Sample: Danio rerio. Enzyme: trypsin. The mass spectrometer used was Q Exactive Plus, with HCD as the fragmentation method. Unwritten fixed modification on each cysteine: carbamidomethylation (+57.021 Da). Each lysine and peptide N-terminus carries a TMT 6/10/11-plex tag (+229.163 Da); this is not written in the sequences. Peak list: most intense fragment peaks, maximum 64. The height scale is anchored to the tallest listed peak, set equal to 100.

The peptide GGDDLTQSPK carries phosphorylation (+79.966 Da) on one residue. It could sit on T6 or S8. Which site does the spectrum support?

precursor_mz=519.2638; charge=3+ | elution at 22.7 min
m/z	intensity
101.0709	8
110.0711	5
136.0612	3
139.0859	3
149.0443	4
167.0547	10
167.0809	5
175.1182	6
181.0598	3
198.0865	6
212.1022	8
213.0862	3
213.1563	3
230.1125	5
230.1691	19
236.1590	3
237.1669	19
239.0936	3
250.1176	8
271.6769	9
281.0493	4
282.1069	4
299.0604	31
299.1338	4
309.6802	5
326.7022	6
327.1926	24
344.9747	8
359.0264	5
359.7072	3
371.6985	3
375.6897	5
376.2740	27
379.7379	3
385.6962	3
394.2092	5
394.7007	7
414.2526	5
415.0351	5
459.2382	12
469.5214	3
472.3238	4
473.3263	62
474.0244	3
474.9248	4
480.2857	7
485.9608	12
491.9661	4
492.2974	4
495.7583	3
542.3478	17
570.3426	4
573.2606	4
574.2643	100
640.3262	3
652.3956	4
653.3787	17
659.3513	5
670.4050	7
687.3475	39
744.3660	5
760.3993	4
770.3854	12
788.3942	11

It is S8, and not T6, that fits y3 at 640.3262 and b6 at 788.3942. site: S8 | peptide: GGDDLTQS[+79.9663]PK.

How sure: 99%
Annotated peaks: 376.2740 = y1; 473.3263 = y2; 237.1669 = y2²⁺; 640.3262 = y3; 459.2382 = b3; 574.2643 = b4; 687.3475 = b5; 788.3942 = b6; 542.3478 = y3-H3PO4; 271.6769 = y3-H3PO4²⁺; 670.4050 = y4-H3PO4; 375.6897 = y4-H2O²⁺; 770.3854 = b6-H2O; 659.3513 = a5; 760.3993 = a6; 212.1022 = int(TQ-H2O); 230.1125 = int(TQ); 101.0709 = Imm-Q; 230.1691 = tag ion